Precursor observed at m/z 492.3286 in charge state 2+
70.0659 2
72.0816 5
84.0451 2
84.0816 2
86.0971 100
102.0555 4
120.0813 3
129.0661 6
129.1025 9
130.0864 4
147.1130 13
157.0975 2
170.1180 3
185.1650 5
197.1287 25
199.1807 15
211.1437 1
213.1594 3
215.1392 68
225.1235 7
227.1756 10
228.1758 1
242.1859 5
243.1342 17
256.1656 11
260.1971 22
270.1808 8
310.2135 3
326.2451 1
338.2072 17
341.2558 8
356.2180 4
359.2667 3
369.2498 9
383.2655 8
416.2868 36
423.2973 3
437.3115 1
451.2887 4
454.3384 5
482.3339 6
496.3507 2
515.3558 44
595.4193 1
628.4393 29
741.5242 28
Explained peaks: 72.08 (imm(V)) | 84.05 (imm(E-H2O)) | 84.08 (imm(K-NH3)) | 86.10 (imm(L/I)) | 102.06 (a1) | 129.10 (y1-H2O) | 130.09 (y1-NH3) | 147.11 (y1) | 157.10 (int(VG)) | 185.17 (int(LV-CO)) | 199.18 (int(IL-CO)) | 213.16 (int(LV)) | 215.14 (a2) | 225.12 (b2-H2O) | 227.18 (int(IL)) | 242.19 (y2-H2O) | 243.13 (b2) | 256.17 (int(VGV)) | 260.20 (y2) | 270.18 (int(LVG)) | 326.25 (int(LLV)) | 338.21 (b3-H2O) | 341.26 (y3-H2O) | 356.22 (b3) | 359.27 (y3) | 369.25 (int(LVGV)) | 383.27 (int(LLVG)) | 416.29 (y4) | 451.29 (b4-H2O) | 515.36 (y5) | 628.44 (y6) | 741.52 (y7)
Candidate: EILLVGVLK
Confidence in the match: high
Molecular formula: C47H86N10O12 | Monoisotopic mass: 982.6427 Da | Precursor mass error: -0.0 ppm | Explained intensity: 89% | Cleavages seen: 7 of 8 | Source protein: tRNA(Ile)-lysidine synthase (hpt, Q0RBH6) | Protein's organism: Frankia alni

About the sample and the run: Taxonomy: Frankia alni ACN14a. Protease for the digest: trypsin. Instrument | Q Exactive.